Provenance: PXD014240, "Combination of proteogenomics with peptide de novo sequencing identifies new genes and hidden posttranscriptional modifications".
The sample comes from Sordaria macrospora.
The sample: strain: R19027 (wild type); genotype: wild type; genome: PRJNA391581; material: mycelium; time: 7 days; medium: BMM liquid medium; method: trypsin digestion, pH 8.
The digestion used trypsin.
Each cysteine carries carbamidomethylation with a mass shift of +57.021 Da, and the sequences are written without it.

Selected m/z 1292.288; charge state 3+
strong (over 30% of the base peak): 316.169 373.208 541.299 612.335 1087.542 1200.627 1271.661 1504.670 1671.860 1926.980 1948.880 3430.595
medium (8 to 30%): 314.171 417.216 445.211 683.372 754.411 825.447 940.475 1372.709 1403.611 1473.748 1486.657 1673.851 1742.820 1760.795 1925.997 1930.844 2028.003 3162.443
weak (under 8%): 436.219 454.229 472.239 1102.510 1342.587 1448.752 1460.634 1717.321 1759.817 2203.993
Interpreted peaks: 1671.860 y_17, 541.299 y_5, 1087.542 y_11, 1926.980 y_20, 373.208 y_3, 1948.880 b_19, 316.169 b_3, 1200.627 y_12, 1271.661 y_13, 612.335 y_6, 1372.709 y_14, 825.447 y_9, 940.475 y_10, 445.211 b_4, 683.372 y_7, 754.411 y_8, 1473.748 y_15, 417.216 a_4, 1742.820 b_36-H2O++, 314.171 internal-ALE, 454.229 internal-PSAPT, 1102.510 b_22++, 2203.993 b_22, 472.239 internal-PTTTA
Rank 1: MALEPTAAGSEFHGFETATPSAPTTTAIFDAAAAPAPEK (fairly high)
Mods: none | Cleavages seen: 16 of 38 | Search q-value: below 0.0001 | Observed mass: 3873.842 Da | Order not fixed by the main ion series: M1-L3, P5-T19, P20-A22, P23-T24, P35-A36, P37-K39